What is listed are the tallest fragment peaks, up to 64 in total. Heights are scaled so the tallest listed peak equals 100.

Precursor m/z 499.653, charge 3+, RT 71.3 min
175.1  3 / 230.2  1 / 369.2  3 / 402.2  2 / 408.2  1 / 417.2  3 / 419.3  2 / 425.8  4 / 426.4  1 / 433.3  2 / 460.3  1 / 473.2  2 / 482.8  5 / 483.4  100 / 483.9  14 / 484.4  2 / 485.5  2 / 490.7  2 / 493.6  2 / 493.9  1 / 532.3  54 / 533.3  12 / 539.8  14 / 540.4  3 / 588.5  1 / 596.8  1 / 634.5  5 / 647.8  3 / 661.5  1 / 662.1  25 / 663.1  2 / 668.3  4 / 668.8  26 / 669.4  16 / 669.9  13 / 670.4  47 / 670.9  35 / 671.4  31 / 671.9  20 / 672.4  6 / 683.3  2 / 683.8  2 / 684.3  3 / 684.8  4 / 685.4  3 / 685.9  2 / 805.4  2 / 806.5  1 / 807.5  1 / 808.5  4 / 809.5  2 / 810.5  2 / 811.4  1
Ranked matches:
1) (+304.21)-K(+304.21)LDLPFR (confidence 99%)
Monoisotopic mass: 1495.9372 Da
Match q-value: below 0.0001
From protein: CTP synthase (pyrG, A0A291Q5H8)
Location: 275-281
Measured neutral mass: 1495.937 Da
Residues whose order the peaks leave open: P5-F6
Annotation: 175.1 y(1) +R, 419.3 y(3) +PF, 532.3 y(4) +L, 369.2 b(1)++ +(+304.21)-K(+304.21), 425.8 b(2)++ +L, 483.4 b(3)++ +D, 539.8 b(4)++ +L, 662.1 b(6)++ +PF, 402.2 y(3)-NH3, 533.3 y(4) isotope

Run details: Taxonomy: Streptomyces formicae. Sample conditions: material: whole-cell biomass; medium: SFM agar; time: 5 days growth. Digest: trypsin. The instrument was Orbitrap Eclipse, and the fragmentation method was CID. Fragments were measured at unit resolution, so match them within 0.5 m/z.